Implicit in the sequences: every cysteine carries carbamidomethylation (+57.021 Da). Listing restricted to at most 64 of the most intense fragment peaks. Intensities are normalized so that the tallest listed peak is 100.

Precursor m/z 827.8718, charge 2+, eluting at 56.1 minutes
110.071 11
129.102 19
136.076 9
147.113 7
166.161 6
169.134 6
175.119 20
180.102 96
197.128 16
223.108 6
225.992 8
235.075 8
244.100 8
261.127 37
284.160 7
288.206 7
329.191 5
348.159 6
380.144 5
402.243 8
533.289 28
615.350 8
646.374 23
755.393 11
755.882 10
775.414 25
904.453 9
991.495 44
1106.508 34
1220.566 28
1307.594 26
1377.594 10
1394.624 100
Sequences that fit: {"LM[+15.9949]SSNDSEEIMNIR": "99%"}
Modifications: oxidation on M2
Bonds covered: 12 of 13
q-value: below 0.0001
Protein's organism: Solanum lycopersicum
Observed mass: 1653.729 Da
Annotated peaks:
175.119,y1
288.206,y2
402.243,y3
533.289,y4
646.374,y5
775.414,y6
904.453,y7
991.495,y8
1106.508,y9
1220.566,y10
1307.594,y11
1394.624,y12
261.127,b2
348.159,b3
1377.594,y12-NH3
197.128,b2-CH4SO
284.160,b3-CH4SO
235.075,internal M[+15.9949]S

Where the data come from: Species of origin: Solanum lycopersicum. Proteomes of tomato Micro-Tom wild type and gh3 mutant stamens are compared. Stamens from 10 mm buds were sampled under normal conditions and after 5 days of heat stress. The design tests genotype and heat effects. Conditions of this sample: strain: Micro-Tom; material: stamens from 10 mm floral buds. Digestion was done with trypsin. Spectra were acquired on Q Exactive.